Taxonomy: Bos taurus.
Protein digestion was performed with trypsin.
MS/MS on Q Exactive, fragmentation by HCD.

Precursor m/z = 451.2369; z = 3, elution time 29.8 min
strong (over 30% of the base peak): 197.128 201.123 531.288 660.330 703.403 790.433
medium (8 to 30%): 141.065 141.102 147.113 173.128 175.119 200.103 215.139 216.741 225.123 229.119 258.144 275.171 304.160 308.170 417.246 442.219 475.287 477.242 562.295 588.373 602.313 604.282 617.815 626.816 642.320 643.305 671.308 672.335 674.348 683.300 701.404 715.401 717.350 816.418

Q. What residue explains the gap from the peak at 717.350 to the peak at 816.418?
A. Here the gap is 99.068, a match for valine (V) with its residue mass of 99.068.

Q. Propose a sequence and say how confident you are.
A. VEGLHVNGPTGGSK [98%]

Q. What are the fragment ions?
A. y1 +K at 147.11, y5^2+ at 225.12, y8 +NGP at 717.35, y9 +V at 816.42, y10^2+ +H at 477.24, y12^2+ +GL at 562.30, y13^2+ +E at 626.82, b2 +VE at 229.12, y13-18^2+ at 617.82, a2 at 201.12, a3 at 258.14, internal-GLH at 308.17

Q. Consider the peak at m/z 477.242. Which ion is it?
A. m/z 477.242 is labelled y10^2+, which refers to the last 10 residues (HVNGPTGGSK), charge 2+.

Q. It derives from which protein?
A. Mesoderm induction early response protein 1 (MIER1, A0AAA9TJW3), residues 544 to 557.